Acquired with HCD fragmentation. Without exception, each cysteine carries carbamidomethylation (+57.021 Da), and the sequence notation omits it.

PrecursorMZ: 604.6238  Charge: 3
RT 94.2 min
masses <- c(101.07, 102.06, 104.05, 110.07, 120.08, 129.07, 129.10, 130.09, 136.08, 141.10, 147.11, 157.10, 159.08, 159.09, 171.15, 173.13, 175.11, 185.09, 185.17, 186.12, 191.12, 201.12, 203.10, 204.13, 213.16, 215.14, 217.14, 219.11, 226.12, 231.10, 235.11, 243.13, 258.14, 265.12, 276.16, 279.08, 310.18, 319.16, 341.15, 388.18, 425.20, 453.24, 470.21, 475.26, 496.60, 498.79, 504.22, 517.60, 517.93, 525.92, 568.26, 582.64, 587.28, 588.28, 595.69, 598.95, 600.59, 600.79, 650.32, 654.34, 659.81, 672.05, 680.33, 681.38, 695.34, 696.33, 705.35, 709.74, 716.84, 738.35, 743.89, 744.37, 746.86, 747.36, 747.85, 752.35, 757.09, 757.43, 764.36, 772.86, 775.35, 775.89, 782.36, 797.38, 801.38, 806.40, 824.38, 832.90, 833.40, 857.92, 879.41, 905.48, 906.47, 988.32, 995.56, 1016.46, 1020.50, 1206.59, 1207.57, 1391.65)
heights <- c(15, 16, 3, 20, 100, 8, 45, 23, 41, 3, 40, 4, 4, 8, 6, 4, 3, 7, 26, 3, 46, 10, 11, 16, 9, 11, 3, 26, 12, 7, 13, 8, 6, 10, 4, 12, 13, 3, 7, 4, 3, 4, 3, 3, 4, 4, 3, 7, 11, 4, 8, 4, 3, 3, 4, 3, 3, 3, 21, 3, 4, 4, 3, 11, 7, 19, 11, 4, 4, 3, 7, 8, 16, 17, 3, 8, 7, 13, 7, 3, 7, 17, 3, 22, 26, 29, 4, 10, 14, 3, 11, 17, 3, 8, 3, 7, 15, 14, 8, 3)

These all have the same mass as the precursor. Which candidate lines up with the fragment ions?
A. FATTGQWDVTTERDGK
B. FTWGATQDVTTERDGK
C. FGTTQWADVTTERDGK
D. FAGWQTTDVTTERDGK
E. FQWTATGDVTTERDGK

The peptide is FATTGQWDVTTERDGK (A).

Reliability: 0.99
Fragment matches: 101.07 -> imm. Q, 102.06 -> imm. E, 120.08 -> imm. F, 129.10 -> y1-H2O+, 130.09 -> y1-NH3+, 147.11 -> y1+, 159.08 -> int. TG, 159.09 -> imm. W, 173.13 -> int. VT-CO, 175.11 -> int. TT-CO, 185.09 -> int. TT-H2O, 186.12 -> y2-H2O+, 191.12 -> a2+, 201.12 -> int. VT, 203.10 -> int. TT, 204.13 -> y2+, 219.11 -> b2+, 231.10 -> int. TE, 319.16 -> y3+, 388.18 -> int. TTGQ, 453.24 -> y8++, 475.26 -> y4+, 587.28 -> y5-NH3+, 588.28 -> b6-H2O+, 598.95 -> prec-NH3+++, 696.33 -> y12++, 705.35 -> y6+, 738.35 -> b13-H2O++, 746.86 -> y13++, 747.36 -> b13++, 775.35 -> b7-NH3+, 797.38 -> y14++, 806.40 -> y7+, 824.38 -> b15-H2O++, 832.90 -> y15++, 833.40 -> y15++ 13C, 905.48 -> y8+, 1020.50 -> y9+, 1206.59 -> y10+, 1391.65 -> y12+